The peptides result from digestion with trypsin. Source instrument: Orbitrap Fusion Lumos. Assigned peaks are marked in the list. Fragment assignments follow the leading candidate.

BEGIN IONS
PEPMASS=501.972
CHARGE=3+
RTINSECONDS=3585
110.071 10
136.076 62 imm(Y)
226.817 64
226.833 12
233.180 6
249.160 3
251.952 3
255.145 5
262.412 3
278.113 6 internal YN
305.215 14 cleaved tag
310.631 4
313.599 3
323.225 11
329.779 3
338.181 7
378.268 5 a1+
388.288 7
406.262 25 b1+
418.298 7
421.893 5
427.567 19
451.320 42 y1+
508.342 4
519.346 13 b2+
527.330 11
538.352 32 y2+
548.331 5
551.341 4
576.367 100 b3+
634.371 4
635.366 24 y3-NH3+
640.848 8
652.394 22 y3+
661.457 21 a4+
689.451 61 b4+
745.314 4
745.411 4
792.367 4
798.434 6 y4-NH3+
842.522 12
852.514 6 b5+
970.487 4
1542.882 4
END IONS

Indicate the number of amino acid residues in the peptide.
Its length is 8 residues.

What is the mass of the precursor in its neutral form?
1502.894 Da; that is (m/z − 1.00728) times 3.

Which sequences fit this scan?
[TMTpro]-TIGLYNSK[TMTpro] (prob. 0.99)

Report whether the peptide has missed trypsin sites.
No missed sites.